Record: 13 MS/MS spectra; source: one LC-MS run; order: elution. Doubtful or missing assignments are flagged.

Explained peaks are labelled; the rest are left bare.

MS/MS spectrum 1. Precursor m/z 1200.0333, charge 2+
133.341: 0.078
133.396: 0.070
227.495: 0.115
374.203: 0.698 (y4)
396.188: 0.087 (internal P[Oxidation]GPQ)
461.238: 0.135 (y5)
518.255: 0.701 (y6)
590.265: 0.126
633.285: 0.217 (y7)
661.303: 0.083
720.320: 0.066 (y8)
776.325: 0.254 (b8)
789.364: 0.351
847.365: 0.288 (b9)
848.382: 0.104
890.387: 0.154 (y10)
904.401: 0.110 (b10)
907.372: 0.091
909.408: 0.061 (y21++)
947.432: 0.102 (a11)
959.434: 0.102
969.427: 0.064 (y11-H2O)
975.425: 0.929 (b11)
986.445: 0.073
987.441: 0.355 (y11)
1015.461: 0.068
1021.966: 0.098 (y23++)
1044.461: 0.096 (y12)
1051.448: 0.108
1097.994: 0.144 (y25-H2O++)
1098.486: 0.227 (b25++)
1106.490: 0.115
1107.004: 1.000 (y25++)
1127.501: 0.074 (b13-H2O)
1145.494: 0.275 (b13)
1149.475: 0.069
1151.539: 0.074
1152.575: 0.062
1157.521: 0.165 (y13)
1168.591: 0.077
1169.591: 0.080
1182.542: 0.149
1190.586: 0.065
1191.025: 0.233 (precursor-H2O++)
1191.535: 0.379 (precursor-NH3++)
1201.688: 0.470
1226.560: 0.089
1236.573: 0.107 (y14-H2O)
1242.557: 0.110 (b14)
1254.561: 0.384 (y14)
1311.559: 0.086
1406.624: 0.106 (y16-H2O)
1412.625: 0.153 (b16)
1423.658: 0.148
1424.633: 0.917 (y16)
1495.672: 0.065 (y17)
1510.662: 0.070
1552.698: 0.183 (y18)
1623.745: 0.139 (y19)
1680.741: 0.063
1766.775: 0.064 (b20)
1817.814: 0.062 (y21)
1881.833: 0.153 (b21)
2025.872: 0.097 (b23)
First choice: GEP[Oxidation]GPQGHAGAP[Oxidation]GPP[Oxidation]GPP[Oxidation]GSDGSP[Oxidation]GGK
Probability: 70%

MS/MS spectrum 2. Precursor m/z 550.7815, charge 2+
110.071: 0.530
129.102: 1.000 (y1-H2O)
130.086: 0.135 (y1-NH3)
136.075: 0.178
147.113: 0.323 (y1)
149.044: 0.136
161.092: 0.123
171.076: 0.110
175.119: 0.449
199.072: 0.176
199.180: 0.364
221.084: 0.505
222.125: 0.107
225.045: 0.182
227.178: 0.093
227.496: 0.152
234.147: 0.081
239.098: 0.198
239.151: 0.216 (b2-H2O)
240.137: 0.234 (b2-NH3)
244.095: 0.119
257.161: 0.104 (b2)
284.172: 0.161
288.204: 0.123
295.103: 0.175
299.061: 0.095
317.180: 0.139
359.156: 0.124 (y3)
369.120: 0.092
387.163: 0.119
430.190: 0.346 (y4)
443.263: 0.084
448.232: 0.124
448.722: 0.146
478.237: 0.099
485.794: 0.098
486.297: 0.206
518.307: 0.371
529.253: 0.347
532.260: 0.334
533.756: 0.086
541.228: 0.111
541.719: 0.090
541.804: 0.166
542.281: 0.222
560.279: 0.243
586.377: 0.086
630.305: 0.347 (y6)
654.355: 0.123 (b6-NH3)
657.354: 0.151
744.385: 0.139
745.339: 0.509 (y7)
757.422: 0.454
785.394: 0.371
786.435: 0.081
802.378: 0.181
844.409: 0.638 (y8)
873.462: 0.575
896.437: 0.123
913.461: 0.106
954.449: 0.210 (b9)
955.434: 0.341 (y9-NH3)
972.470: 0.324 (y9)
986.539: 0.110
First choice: KQVDSLAN[Ammonia-loss]DK
Probability: 70%

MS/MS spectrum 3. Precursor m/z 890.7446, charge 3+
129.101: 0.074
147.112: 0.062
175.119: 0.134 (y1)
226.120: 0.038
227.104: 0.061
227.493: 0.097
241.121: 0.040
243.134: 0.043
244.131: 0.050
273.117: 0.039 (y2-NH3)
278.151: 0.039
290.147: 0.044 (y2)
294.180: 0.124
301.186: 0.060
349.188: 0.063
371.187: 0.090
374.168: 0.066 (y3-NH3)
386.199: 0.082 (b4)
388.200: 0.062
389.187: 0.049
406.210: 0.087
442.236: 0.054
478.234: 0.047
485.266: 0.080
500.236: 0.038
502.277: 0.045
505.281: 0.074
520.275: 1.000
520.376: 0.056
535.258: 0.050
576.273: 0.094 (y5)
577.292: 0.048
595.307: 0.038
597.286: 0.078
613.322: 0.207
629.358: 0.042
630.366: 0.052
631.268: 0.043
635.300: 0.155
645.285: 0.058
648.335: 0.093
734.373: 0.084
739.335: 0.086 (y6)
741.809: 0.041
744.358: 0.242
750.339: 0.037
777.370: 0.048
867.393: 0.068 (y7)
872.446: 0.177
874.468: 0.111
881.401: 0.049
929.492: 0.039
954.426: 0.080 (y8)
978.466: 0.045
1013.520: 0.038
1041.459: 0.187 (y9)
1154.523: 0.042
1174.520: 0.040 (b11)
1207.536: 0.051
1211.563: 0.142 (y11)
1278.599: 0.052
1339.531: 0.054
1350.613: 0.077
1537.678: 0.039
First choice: QGLSSHYGQTDRQGLSSQYGQTDR picked at isotope +1
Probability: 70%
Also possible: QGLSSHYGQTDRQ[Deamidated]GLSSQYGQTDR (10%)
Protein match: Repetin (RPTN, A0A3Q1M4I0)

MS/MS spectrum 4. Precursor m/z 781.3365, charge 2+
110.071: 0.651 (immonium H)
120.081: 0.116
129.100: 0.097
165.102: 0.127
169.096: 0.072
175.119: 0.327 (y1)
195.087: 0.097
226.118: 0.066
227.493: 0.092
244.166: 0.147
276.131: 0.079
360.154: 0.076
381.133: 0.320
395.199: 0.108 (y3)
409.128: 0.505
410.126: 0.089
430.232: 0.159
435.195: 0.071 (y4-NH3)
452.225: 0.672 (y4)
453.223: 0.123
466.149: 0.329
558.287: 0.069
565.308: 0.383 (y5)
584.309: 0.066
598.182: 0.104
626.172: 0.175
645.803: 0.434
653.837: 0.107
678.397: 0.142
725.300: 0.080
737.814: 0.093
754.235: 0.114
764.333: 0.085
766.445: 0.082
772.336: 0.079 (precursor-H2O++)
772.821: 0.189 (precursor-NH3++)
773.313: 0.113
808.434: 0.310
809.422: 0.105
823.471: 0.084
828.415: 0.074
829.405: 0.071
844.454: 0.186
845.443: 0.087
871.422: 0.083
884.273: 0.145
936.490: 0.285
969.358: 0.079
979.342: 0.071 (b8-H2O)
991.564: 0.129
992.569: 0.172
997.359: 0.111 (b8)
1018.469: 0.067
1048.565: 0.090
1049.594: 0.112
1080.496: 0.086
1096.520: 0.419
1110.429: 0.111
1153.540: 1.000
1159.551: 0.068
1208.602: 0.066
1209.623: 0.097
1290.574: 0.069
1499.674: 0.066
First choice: C[Pyro-carbamidomethyl]KHGC[Carbamidomethyl]QNELGGYR
Probability: 40%

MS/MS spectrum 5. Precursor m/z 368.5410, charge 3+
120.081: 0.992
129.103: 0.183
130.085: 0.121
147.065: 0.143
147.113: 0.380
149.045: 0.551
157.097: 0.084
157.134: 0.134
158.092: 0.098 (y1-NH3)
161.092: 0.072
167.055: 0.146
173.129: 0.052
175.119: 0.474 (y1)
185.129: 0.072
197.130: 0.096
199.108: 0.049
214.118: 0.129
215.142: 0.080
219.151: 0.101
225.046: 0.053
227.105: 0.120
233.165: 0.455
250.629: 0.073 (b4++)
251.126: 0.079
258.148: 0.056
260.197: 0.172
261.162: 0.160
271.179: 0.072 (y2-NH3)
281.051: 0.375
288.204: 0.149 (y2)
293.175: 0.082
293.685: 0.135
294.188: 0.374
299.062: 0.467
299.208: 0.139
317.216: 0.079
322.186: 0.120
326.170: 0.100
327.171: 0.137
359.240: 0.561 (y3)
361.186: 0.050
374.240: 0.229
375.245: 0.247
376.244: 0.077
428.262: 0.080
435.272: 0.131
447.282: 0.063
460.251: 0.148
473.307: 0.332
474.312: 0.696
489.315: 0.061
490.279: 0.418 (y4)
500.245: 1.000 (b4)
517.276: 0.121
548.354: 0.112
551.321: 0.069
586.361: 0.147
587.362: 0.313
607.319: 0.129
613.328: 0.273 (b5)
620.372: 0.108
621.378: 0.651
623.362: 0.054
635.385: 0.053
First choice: LRDDIMALR picked at isotope +1
Probability: 99%
Molecular formula: C46H83N15O14S
Monoisotopic mass: 1101.5965 Da
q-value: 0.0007
Protein match: Dystonin (DST, A0AAA9SCC2)

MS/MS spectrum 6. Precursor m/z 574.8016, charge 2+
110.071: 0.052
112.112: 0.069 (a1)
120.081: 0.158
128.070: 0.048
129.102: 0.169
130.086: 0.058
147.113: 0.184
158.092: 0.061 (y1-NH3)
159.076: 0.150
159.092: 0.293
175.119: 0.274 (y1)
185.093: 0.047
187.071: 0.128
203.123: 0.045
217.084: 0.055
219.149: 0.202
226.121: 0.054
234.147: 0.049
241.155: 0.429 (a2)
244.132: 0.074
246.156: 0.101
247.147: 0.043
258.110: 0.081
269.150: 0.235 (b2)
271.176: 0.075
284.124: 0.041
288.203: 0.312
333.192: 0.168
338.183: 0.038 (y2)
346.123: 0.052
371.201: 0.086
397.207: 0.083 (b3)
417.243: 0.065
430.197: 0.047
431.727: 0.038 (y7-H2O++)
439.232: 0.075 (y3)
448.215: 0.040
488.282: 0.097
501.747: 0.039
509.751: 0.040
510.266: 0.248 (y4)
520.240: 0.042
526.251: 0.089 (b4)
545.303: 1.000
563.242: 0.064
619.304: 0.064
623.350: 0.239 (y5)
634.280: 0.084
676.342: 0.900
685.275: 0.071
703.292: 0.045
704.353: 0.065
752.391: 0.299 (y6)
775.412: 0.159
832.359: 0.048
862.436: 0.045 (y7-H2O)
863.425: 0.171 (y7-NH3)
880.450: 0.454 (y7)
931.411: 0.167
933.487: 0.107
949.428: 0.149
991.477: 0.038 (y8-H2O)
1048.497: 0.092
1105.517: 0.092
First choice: [Delta:H(2)C(2)]-LEQEIATYR
Probability: 80%

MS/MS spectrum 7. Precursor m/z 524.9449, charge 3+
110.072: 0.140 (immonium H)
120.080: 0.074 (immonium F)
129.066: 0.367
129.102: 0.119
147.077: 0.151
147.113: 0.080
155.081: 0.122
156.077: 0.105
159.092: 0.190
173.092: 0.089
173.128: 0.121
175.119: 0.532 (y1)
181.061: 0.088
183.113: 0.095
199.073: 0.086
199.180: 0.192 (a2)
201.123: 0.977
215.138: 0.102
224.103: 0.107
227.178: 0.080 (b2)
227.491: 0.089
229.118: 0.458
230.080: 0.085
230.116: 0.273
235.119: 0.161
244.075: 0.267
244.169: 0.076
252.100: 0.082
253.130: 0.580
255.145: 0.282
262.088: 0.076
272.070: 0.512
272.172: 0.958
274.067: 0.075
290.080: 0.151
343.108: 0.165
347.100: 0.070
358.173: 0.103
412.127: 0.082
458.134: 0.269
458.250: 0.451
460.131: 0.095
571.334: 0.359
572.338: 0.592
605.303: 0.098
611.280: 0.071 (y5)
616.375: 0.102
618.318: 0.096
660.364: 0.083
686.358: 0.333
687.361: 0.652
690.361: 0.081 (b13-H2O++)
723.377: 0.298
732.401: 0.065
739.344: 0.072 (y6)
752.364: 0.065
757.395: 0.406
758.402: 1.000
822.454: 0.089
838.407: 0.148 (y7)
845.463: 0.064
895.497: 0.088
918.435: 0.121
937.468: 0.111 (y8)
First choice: LLSPSHVVQFSSDR picked at isotope +1
Probability: 75%

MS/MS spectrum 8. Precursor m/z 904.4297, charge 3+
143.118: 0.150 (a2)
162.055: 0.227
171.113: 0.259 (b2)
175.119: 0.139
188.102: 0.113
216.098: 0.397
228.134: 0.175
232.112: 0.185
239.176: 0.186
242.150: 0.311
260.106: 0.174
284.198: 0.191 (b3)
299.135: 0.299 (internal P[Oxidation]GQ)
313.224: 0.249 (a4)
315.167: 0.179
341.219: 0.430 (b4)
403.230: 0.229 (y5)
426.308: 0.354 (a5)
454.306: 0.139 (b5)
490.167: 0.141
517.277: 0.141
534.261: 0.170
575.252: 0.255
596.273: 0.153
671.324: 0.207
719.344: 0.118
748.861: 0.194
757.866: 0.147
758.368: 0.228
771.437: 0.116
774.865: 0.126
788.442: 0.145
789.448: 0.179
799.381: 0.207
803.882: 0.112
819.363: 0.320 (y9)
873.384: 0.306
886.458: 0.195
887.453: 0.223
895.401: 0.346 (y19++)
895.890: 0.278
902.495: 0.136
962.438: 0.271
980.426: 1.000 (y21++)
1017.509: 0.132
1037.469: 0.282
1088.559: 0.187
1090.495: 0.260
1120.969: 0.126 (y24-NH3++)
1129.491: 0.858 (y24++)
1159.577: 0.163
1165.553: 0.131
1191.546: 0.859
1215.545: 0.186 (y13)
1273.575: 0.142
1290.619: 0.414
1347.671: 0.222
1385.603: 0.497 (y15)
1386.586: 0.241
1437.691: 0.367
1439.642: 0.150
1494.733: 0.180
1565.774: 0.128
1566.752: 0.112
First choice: GLLGLP[Oxidation]GQP[Oxidation]GPP[Oxidation]GHP[Oxidation]GPP[Oxidation]GEPGM[Oxidation]DGAAGK
Probability: 25%
Also possible: GLLGLP[Oxidation]GQP[Oxidation]GP[Oxidation]PGHP[Oxidation]GPP[Oxidation]GEP[Oxidation]GMDGAAGK (10%)

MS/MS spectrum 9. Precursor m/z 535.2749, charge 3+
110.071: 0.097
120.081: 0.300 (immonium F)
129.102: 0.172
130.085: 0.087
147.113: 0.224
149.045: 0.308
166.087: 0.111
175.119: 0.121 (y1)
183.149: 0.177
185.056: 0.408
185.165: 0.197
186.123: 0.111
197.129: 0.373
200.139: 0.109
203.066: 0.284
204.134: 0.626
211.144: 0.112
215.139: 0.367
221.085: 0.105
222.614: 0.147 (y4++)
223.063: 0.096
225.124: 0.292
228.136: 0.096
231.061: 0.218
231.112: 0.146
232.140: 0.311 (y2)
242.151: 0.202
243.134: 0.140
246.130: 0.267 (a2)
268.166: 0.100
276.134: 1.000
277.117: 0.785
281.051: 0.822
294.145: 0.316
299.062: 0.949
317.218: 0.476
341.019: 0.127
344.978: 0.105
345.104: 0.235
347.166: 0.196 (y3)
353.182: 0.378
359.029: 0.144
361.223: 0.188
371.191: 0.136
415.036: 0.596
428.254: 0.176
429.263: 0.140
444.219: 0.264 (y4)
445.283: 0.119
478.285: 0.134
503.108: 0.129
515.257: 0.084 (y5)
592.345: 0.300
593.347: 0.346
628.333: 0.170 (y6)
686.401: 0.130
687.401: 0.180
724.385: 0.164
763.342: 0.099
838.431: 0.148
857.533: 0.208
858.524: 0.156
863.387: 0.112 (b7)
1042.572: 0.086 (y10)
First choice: C[Carbamidomethyl]IC[Carbamidomethyl]KPGFILAPN[Deamidated]GR
Probability: 90%
Molecular formula: C70H114N20O19S2
Monoisotopic mass: 1602.8011 Da
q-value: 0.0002
Protein match: Fibrillin-2 (FBN2, F1MTZ4)

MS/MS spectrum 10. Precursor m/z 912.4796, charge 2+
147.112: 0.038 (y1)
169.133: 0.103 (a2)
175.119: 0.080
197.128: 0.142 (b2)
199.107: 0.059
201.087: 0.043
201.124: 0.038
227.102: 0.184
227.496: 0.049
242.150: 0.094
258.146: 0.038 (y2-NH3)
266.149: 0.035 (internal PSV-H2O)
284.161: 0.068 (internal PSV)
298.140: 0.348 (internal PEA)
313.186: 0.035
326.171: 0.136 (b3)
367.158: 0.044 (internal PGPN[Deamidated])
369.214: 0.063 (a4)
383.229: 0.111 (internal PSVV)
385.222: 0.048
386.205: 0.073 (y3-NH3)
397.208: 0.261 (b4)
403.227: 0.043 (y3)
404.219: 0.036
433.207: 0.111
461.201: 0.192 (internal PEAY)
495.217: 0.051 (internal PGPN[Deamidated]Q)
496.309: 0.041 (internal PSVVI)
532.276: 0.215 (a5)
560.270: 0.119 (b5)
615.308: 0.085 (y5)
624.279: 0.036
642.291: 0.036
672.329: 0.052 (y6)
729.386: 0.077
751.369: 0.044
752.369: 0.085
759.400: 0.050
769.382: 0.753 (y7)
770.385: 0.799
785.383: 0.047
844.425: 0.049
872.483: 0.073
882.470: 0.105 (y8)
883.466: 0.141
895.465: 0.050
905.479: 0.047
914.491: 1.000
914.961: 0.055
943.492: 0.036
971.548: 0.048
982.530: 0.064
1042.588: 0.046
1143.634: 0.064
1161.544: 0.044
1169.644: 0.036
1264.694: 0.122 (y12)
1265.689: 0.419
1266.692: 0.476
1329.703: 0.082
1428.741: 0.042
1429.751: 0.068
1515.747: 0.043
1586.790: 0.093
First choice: VPEAYPSVVIPGPN[Deamidated]QQK
Probability: 95%
Molecular formula: C83H130N20O26
Monoisotopic mass: 1822.9465 Da
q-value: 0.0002
Protein match: Uncharacterized protein (LOC783113, A0A3Q1LK53)

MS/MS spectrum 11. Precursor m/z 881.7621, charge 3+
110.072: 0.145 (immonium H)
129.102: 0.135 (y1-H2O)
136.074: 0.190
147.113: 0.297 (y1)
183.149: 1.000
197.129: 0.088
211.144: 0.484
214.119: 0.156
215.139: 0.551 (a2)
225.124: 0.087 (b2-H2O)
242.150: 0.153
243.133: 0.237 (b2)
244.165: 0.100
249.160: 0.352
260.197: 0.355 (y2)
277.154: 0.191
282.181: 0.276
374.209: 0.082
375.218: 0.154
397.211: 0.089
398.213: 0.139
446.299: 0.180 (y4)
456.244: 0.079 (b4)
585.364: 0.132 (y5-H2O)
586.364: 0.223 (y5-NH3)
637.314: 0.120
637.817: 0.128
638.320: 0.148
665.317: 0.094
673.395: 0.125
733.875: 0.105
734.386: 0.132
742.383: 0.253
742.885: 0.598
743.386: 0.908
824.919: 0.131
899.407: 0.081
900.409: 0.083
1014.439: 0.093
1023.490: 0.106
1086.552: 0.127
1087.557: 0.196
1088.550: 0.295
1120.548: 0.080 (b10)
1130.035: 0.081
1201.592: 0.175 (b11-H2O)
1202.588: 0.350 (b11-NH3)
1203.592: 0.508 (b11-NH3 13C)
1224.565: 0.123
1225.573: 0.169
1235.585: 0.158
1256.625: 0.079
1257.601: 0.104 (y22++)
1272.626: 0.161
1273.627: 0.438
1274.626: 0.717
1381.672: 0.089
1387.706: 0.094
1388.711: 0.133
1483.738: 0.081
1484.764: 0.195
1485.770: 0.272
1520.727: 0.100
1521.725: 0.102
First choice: EIVNVGHSFHVNFEDSDNR[Deamidated]SVLK
Probability: 50%
Also possible: EIVNVGHSFHVNFEDSDN[Deamidated]RSVLK (5%)

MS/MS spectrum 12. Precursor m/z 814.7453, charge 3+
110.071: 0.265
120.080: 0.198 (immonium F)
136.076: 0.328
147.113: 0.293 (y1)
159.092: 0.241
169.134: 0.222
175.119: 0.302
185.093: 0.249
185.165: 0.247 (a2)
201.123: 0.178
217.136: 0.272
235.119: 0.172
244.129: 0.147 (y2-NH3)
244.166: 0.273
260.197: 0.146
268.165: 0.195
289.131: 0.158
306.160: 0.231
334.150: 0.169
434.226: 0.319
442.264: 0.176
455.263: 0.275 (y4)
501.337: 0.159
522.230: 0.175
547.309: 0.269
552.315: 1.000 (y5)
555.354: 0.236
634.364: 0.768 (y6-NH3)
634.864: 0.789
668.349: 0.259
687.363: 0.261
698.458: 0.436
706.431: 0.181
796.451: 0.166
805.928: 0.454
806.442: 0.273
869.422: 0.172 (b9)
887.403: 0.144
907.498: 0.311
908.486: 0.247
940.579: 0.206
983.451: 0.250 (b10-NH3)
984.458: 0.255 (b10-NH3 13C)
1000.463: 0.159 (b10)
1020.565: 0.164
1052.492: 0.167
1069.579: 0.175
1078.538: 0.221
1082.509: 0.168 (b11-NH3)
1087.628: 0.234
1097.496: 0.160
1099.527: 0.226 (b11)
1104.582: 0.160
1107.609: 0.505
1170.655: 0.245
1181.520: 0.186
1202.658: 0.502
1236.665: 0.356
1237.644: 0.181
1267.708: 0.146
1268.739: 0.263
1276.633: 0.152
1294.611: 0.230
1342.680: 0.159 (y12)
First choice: VISPTGNEAMVPSVC[Carbamidomethyl]FTVPPPNK picked at isotope +1
Probability: 55%

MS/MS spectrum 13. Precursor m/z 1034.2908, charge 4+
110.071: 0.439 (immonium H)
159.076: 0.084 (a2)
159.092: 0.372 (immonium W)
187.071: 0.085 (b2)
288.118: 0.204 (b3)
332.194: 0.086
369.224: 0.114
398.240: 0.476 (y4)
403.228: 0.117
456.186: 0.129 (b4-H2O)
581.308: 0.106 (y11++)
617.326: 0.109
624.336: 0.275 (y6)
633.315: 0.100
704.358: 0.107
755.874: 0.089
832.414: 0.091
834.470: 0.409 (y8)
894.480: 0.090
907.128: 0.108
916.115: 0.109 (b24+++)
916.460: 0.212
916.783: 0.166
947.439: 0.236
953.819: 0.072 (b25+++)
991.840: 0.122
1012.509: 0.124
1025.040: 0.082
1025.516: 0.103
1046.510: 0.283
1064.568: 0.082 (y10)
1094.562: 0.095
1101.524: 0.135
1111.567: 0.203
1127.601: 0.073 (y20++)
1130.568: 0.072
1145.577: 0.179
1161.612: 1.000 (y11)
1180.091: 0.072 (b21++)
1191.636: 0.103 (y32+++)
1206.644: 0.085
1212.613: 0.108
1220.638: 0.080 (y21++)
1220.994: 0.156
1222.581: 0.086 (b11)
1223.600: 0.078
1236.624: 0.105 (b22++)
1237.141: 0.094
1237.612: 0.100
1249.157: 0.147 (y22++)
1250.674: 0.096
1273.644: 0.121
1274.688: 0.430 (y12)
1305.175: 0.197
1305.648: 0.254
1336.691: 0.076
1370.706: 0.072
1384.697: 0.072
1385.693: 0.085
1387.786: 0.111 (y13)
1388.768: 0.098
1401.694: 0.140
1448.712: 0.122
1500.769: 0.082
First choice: DATWSPLNHSLLTTVGWDHQVIHHILPTEPLPEPGPK picked at isotope +1
Probability: 90%
Molecular formula: C190H286N50O54
Monoisotopic mass: 4132.1170 Da
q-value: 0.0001
Protein match: Methylosome protein WDR77 (WDR77, Q5E9I7)

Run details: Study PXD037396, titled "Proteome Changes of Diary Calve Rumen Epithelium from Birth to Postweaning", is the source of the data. The origin of the sample is Bos taurus. The sample: strain: Holstein; material: rumen epithelium. Enzymatic digestion was performed using trypsin. Spectra from Q Exactive HF, fragmentation method HCD.